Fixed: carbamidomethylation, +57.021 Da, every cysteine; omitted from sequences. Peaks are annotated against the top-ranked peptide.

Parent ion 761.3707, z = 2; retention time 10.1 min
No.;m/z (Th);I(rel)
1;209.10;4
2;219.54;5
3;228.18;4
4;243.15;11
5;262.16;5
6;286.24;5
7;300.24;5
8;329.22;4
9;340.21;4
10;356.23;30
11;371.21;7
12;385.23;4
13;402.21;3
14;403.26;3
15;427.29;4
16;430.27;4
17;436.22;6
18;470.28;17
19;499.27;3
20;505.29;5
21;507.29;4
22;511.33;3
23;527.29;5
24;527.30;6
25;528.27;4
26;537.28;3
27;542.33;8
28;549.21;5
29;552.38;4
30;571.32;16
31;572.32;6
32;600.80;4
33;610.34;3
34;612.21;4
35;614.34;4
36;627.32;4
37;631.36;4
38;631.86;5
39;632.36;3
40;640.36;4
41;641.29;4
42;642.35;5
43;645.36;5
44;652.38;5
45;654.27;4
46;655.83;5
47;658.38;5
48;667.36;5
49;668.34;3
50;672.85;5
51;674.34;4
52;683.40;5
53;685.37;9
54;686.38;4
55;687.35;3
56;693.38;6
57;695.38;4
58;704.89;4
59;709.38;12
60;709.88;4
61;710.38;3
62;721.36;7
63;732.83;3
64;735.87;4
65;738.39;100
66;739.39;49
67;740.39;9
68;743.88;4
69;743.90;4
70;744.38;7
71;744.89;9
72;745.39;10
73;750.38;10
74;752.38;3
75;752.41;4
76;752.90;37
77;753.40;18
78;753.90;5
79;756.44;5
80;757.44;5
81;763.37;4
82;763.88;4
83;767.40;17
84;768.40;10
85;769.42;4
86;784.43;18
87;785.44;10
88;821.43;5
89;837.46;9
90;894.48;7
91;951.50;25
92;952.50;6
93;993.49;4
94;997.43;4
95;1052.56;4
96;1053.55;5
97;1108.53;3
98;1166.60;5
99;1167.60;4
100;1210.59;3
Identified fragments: b2 243.15 | b3 356.23 | y3 371.21 | y4 or b4 470.28 | y5 527.30 | b5 571.32 | b5 iso1 572.32 | b6-H2O 610.34 | y6 641.29 | b7-H2O 667.36 | b7 685.37 | b7 iso1 686.38 | y7-NH3 721.36 | y7 738.39 | y7 iso1 739.39 | a8 756.44 | b8-NH3 767.40 | b8-NH3 iso1 768.40 | b8 784.43 | b8 iso1 785.44 | y8 837.46 | y9 894.48 | y10 951.50 | y10 iso1 952.50 | y12 1166.60 | y12 iso1 1167.60
Peptide: NQLNTGGVPNGVHNT (99%)
Modified residues: none
Elemental formula: C62H100N22O23
Calculated mass: 1520.7332 Da
Precursor mass error: -4.2 ppm
Matched intensity: 50%
Bond coverage: 9 of 14
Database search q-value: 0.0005
From protein: Protein NSG1 (NSG1, P38837)
Location: 8-22
Organism: Saccharomyces cerevisiae
Measured neutral mass: 1520.727 Da
Cleavage: one end was not made by the enzyme
Order not fixed by the main ion series: N1-Q2, N4-T5, G11-V12, H13-T15

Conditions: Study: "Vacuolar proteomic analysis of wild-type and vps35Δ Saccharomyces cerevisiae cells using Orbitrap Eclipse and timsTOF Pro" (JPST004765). The sample originates from Saccharomyces cerevisiae. Recorded for this sample: strain: BY4741; material: isolated vacuoles; genotype: vps35 deletion; time: stationary phase. The proteins underwent trypsin digestion. MS2 resolution: low (0.5 m/z tolerance).